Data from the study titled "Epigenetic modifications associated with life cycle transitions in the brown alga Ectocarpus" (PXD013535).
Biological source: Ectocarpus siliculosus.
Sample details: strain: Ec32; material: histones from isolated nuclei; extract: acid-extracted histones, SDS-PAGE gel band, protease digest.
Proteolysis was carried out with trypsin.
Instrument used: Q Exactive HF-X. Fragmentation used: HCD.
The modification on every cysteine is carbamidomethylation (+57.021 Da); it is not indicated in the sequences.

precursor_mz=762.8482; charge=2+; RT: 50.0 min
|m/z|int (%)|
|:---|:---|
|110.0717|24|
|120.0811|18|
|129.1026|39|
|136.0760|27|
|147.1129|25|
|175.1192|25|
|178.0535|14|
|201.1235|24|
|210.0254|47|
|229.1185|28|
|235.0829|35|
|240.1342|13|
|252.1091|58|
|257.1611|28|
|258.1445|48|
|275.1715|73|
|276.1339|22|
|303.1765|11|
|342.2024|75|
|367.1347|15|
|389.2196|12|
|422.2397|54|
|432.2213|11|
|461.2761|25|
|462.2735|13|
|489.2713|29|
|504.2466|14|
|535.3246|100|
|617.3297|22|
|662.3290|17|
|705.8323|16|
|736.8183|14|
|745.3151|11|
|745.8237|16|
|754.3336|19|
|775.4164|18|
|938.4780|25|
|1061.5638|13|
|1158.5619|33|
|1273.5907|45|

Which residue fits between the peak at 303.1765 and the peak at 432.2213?
A difference of 129.0448 is observed; it matches glutamate (E), residue mass 129.0426.

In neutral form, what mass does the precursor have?
1523.682 Da. Working: subtract the proton mass 1.00728 from the m/z, then multiply by 2.

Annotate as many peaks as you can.
175.12 [y1 +R] | 303.18 [y3 +AG] | 432.22 [y4 +E] | 662.33 [y6 +MV] | 775.42 [y7 +L] | 938.48 [y8 +Y] | 1158.56 [y10 +GY] | 1273.59 [y11 +D] | 705.83 [y12(2+) +H] | 252.11 [b2 +NH] | 367.13 [b3 +D] | 235.08 [b2-NH3] | 754.33 [precursor-NH3(2+)] | 110.07 [Imm-H] | 136.08 [Imm-Y]

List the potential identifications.
NHDGYYLMVEAGR
Probability: 99%